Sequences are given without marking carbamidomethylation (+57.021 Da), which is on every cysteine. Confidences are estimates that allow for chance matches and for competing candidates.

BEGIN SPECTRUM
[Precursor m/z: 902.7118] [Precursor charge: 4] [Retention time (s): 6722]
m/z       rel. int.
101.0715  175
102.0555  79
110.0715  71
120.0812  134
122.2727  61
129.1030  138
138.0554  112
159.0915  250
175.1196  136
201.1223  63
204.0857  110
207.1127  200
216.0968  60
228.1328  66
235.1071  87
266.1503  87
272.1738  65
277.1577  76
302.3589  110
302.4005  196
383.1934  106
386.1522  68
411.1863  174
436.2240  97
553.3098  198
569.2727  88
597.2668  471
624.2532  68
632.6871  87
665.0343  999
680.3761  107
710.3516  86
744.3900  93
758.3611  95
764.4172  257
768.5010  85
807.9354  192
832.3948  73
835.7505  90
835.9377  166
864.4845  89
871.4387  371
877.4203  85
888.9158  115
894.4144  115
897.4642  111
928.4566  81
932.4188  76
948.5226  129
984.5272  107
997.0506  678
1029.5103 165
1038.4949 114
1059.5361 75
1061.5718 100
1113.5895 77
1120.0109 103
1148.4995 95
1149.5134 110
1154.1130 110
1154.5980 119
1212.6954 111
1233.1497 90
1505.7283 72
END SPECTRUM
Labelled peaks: 175.1196 y1 +R; 680.3761 y14++; 764.4172 y16++ +PA; 807.9354 y17++ +S; 864.4845 y18++ +L; 948.5226 y20++ +PA; 632.6871 y20+++; 997.0506 y21++ +P; 665.0343 y21+++; 1061.5718 y22++ +E; 1154.1130 y25++ +GGA; 1233.1497 y27++ +GT; 411.1863 b4; 597.2668 b5 +W; 710.3516 b6 +I; 383.1934 a4; 569.2727 a5; 201.1223 internal-IS; 216.0968 internal-SAG; 266.1503 internal-PPA; 101.0715 imm(Q); 102.0555 imm(E); 159.0915 imm(W); 1154.5980 y25++ M+1
Proposed peptide: (pyro)-QDALWISTSSAGTGGAEPPALSPAPASPARPVSPAPGR, probability 90%
Mods: cyclisation to pyroglutamate on the N-terminus | Elemental formula: C158H247N45O52 | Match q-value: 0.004 | From protein: Arf-GAP with GTPase, ANK repeat and PH domain-containing protein 2 (Agap2, Q3UHD9) | Protein positions: 73-110

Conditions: The study covers Mus musculus and Rattus norvegicus. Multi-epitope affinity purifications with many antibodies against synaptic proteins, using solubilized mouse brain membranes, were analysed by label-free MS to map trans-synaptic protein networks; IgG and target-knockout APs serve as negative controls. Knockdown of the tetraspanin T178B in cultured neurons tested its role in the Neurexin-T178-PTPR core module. The sample: material: brain membrane fraction; treatment: none (input membranes); method: Q Exactive HF-X, HCD top25. Protease for the digest: trypsin. The technique used to fragment the peptides was HCD.